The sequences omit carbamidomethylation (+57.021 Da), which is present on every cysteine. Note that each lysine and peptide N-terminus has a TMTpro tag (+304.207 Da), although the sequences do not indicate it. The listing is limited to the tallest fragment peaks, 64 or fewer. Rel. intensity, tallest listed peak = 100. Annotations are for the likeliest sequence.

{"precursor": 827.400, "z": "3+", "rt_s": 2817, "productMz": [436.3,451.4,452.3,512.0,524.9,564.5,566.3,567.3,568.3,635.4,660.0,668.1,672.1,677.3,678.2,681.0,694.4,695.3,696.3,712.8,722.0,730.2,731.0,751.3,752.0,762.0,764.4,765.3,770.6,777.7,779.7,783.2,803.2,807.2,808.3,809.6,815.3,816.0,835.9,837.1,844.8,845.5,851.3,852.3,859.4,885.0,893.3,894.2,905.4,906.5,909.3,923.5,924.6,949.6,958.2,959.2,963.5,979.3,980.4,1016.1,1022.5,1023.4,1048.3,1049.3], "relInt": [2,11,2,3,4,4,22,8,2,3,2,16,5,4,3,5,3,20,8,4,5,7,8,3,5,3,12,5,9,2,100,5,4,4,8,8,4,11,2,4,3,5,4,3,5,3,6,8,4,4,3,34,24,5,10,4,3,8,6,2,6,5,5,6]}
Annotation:
451.4 y1
452.3 y1 isotope
566.3 y2
567.3 y2 isotope
635.4 b3
668.1 y9²⁺
677.3 y3-H2O
695.3 y3
696.3 y3 isotope
764.4 b4
765.3 b4 isotope
770.6 b11-H2O²⁺
779.7 b11²⁺
808.3 y4
815.3 y11²⁺
851.3 b5
923.5 y5
924.6 y5 isotope
958.2 b14²⁺
1022.5 y6
1023.4 y6 isotope
Potential peptides:
1. MQAESQS[+79.9663]PTNVDLEDK | 0.95
Elemental formula: C88[13C]14H169N22[15N]4O40PS | Backbone bonds with an ion: 10 of 15 | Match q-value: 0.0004 | From protein: 182 kDa tankyrase-1-binding protein (Tnks1bp1, P58871) | Protein positions: 1057-1072 | Order taken from the database: M1-A3, Q6-S7, P8-N10

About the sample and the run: Derived from Mus musculus. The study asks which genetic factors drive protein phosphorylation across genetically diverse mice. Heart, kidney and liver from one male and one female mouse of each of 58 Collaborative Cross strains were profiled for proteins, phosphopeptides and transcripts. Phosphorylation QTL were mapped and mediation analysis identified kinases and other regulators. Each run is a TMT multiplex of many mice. The sample: strain: Collaborative Cross strains (mixed in multiplex); material: kidney; treatment: fasted 6 hours; extract: Fe-NTA phosphopeptide enrichment; multiplexed samples: male and female mice of 58 Collaborative Cross strains plus pooled reference. Proteins were subjected to digestion with trypsin. Precursors were fragmented using CID. Expect fragment mass errors of up to 0.5 m/z.